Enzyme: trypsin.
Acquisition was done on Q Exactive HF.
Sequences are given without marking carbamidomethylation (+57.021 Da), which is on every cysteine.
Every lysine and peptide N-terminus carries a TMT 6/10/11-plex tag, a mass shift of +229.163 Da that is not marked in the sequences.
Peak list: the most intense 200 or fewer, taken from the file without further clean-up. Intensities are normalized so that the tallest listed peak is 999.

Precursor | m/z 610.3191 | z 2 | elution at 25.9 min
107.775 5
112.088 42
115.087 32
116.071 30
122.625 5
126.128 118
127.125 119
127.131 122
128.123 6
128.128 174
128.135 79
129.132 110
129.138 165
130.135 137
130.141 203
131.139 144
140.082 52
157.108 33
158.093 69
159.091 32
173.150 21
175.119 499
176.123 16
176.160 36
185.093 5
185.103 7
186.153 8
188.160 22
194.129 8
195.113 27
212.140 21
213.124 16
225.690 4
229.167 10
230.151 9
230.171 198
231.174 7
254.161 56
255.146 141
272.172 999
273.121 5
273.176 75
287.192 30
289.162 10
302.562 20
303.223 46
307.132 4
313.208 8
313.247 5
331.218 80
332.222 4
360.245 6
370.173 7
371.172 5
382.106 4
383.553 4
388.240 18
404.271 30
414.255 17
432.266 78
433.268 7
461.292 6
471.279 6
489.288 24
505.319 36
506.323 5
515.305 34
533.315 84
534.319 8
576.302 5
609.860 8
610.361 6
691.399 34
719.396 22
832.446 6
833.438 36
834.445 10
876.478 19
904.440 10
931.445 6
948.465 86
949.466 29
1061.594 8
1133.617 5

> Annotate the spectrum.
- y_1, 175.119
- y_2, 272.172
- b_1, 331.218
- b_2, 432.266
- b_3, 533.315
- b_4, 719.396
- b_5, 833.438
- b_6, 948.465
- y_1-H2O, 157.108
- y_1-NH3, 158.093
- y_2-H2O, 254.161
- y_2-NH3, 255.146
- y_3-NH3, 370.173
- b_2-H2O, 414.255
- b_3-H2O, 515.305
- b_6-NH3, 931.445
- a_1, 303.223
- a_2, 404.271
- a_3, 505.319
- a_4, 691.399
- Imm-R-NH3, 112.088
- Imm-W, 159.091
- intact tag, 230.171
- tag reporter, 126.128
- tag reporter, 127.125
- tag reporter, 127.131
- tag reporter, 128.123
- tag reporter, 128.128
- tag reporter, 128.135
- tag reporter, 129.132
- tag reporter, 129.138
- tag reporter, 130.135
- tag reporter, 130.141
- tag reporter, 131.139
- y_1 13C, 176.123
- intact tag 13C, 231.174
- y_2 13C, 273.176
- b_1 13C, 332.222
- b_2 13C, 433.268
- a_3 13C, 506.323
- b_3 13C, 534.319
- b_5 13C, 834.445
- b_6 13C, 949.466

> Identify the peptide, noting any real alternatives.
TTTWNDPR
Certainty: 0.99
Lower-ranked matches: nothing close

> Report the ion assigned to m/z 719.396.
Identity of m/z 719.396: b_4 - the first 4 residues (TTTW), charge 1+.